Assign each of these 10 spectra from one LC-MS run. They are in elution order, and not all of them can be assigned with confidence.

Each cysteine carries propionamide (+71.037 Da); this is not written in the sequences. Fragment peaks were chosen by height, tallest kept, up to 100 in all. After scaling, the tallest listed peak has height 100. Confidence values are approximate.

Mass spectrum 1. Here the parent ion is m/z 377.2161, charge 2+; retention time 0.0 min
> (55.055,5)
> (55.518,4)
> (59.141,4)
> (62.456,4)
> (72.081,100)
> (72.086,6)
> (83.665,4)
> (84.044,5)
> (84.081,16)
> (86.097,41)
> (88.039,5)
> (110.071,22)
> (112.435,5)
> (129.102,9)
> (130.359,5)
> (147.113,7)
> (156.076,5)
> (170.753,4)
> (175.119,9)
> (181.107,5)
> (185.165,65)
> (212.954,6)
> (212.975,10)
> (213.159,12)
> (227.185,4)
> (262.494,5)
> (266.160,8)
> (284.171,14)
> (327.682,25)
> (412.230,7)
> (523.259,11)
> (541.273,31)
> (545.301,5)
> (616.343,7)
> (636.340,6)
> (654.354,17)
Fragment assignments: -
Likeliest peptide: unidentified

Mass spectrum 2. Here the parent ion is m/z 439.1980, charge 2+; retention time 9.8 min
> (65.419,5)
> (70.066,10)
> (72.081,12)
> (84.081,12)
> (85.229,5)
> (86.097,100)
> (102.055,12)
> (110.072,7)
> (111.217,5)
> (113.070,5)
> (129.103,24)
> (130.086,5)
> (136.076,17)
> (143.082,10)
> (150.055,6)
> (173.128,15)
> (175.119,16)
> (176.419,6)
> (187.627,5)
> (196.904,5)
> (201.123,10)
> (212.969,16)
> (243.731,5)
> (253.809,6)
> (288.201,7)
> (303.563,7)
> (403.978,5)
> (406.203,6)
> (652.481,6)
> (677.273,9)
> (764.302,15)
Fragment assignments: -
Likeliest peptide: unidentified

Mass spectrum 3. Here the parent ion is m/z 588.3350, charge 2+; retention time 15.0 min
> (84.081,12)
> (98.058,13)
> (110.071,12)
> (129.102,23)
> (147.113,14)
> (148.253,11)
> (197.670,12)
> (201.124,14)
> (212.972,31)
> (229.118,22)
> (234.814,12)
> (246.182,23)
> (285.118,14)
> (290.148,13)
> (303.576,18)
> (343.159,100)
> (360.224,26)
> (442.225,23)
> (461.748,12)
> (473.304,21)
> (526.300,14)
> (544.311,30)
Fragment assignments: imm. K-NH3 (84.081); y1-H2O (129.102); y1 (147.113); y2 (246.182); y3 (360.224); y4 (473.304)
Likeliest peptide: KFVCPGINVK
Probability correct: 80%
Other candidates: none in contention

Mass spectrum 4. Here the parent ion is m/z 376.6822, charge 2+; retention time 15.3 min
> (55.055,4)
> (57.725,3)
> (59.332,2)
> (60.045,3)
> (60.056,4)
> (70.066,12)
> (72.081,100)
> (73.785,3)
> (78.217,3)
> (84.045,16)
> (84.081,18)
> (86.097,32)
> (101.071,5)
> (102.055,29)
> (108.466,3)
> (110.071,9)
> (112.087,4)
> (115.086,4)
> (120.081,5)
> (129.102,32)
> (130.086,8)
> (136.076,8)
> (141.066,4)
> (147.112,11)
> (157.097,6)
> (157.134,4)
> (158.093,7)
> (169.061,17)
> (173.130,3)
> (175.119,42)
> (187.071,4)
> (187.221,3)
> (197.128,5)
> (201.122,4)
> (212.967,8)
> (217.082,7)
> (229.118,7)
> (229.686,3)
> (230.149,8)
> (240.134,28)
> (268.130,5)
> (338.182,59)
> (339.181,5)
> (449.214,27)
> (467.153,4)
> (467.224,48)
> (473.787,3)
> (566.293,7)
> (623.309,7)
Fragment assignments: -
Likeliest peptide: unassigned

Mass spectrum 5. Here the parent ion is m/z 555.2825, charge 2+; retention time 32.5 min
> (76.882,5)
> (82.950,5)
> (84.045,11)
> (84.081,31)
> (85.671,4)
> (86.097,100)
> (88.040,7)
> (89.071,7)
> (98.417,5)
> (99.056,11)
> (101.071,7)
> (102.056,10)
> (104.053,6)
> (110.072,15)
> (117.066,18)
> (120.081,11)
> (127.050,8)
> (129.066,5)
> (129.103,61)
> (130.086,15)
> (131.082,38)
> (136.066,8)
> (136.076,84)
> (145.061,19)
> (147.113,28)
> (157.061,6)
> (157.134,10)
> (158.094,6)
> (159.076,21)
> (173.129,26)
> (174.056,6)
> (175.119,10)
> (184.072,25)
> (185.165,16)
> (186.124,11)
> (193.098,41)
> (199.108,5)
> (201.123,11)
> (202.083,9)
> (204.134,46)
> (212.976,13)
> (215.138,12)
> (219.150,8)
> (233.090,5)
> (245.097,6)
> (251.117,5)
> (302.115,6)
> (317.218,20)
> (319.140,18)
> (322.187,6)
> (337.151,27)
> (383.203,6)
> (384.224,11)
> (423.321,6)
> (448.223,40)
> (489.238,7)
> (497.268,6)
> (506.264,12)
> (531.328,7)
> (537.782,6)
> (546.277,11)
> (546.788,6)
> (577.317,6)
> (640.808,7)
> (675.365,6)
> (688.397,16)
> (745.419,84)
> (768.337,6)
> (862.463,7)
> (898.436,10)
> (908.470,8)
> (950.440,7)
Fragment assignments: -
Likeliest peptide: no reliable match

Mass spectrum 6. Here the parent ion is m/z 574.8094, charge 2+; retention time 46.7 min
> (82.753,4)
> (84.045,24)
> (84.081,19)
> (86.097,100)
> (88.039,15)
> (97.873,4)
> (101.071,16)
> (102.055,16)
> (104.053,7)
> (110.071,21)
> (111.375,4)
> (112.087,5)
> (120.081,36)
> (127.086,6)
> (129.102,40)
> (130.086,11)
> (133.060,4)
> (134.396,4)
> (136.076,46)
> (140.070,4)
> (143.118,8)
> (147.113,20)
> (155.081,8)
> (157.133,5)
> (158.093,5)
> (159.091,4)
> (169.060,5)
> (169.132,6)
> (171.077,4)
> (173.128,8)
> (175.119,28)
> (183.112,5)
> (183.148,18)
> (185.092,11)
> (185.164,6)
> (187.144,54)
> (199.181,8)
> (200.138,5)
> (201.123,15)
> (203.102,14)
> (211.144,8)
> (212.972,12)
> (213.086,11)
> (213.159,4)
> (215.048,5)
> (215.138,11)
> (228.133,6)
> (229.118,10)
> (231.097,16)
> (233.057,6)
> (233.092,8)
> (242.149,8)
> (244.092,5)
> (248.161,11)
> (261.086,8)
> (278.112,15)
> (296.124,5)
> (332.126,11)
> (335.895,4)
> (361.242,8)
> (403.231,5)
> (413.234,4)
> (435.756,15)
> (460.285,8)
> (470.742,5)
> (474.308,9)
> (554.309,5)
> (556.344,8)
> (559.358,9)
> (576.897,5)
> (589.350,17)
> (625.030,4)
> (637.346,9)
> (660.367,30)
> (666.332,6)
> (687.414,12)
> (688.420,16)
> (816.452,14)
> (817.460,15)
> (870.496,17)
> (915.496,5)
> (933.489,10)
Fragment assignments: imm. E-H2O (84.045); imm. K-NH3 (84.081); imm. L/I (86.097); imm. D (88.039); a1 (102.055); y1-H2O (129.102); y1-NH3 (130.086); y1 (147.113); a2 (203.102); b2-H2O (213.086); b2 (231.097); y2 (248.161); y3 (361.242); y5 (589.350); y6 (688.420); y7 (817.460)
Likeliest peptide: ETTEVDLLTK
Probability correct: 90%
Other candidates: none in contention
Modified residues: none
Cleavages seen: 7 of 9
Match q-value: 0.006
Residues the ladder does not order: E1-T2, D6-L7

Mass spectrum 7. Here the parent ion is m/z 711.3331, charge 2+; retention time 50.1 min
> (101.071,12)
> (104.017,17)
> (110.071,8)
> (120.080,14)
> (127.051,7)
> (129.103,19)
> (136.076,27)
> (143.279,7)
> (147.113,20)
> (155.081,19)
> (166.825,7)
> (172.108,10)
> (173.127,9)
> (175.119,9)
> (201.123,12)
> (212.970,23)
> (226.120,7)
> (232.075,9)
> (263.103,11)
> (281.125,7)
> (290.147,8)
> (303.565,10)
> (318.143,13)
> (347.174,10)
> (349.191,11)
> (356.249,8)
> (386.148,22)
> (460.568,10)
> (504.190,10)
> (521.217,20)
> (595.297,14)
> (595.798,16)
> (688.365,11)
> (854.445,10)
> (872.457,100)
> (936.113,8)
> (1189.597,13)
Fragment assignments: -
Likeliest peptide: none found
Some peaks fit a peptide that may have been co-isolated: CGPGYPSPLEAMK/2 at m/z 710.83, with y1 (147.113); b2 (232.075); y3 (349.191); b4 (386.148); y6 (688.365); y8 (872.457); y11 (1189.597)

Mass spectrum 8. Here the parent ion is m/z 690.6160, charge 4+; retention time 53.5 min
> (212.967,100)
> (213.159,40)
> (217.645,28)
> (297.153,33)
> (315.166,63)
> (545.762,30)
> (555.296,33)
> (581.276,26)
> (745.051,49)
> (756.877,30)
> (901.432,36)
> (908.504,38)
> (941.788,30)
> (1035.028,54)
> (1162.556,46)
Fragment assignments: -
Likeliest peptide: no confident match

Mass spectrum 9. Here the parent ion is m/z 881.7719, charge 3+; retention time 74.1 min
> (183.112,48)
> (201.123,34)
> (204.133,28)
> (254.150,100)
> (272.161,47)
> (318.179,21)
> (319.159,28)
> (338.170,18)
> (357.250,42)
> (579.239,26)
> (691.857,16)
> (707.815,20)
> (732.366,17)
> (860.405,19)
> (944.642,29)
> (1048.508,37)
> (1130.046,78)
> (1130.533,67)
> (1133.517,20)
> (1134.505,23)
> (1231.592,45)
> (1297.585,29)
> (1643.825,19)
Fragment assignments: -
Likeliest peptide: no reliable match

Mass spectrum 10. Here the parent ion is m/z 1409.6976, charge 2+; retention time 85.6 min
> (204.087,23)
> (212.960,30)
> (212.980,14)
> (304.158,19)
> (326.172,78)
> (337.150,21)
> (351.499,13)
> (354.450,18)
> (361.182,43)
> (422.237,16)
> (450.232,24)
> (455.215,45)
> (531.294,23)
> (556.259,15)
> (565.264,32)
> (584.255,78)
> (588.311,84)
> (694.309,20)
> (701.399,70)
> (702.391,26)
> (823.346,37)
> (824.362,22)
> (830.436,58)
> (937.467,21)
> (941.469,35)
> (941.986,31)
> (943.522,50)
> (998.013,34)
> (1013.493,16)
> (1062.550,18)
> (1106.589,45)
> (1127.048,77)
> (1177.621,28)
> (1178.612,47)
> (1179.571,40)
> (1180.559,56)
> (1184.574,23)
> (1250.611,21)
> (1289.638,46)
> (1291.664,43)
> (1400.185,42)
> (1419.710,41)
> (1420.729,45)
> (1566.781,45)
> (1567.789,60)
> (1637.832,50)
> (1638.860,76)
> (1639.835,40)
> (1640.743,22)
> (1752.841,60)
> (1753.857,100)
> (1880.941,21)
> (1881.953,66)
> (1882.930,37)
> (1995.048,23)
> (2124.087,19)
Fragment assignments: -
Likeliest peptide: not identified

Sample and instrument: The biological material was derived from Bos taurus. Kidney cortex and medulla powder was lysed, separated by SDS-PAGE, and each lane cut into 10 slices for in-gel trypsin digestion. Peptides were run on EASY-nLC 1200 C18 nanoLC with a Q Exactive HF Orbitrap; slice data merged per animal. Sample details: strain: German Holstein; material: kidney cortex and medulla; medium: total mixed ration, 15% crude protein. Protease for the digest: trypsin. Analysis was carried out on Q Exactive HF.